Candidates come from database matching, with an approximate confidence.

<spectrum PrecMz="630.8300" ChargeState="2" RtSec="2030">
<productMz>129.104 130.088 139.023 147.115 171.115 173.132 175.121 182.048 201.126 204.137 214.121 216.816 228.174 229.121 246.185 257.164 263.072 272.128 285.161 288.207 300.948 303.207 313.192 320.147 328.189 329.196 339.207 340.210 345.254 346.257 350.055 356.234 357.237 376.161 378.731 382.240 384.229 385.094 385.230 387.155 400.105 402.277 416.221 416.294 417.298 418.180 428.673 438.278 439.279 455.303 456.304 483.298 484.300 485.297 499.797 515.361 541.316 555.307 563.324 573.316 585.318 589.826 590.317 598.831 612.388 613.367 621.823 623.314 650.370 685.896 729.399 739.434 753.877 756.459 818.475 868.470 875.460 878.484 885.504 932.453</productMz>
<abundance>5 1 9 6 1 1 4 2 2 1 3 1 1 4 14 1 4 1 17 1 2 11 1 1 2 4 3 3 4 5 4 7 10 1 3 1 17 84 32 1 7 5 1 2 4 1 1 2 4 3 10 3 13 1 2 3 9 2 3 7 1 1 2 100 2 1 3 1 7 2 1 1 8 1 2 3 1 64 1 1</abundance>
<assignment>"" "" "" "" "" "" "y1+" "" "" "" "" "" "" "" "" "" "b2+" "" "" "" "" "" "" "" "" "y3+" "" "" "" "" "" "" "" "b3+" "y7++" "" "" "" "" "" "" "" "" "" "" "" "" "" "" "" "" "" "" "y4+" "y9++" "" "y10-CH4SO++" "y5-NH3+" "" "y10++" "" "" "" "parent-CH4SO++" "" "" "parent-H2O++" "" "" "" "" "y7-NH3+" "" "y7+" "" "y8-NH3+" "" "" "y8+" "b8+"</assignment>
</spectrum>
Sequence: DM(ox)IEALSRPGR (confidence 0.90)
PTMs: oxidation on M2 | Error: +12.9 ppm | Matched intensity: 26% | Bond coverage: 7 of 10 | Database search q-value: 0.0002 | Measured neutral mass: 1259.645 Da | Residues whose order the peaks leave open: A5-S7, P9-G10

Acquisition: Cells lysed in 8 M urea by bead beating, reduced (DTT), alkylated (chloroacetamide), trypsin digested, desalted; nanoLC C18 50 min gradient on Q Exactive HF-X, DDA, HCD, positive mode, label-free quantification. Recorded for this sample: material: bacterial cells; medium: meat simulation medium; time: exponential growth phase. Peptides were produced with trypsin as the protease. Mass spectrometer Q Exactive HF-X, fragmentation HCD.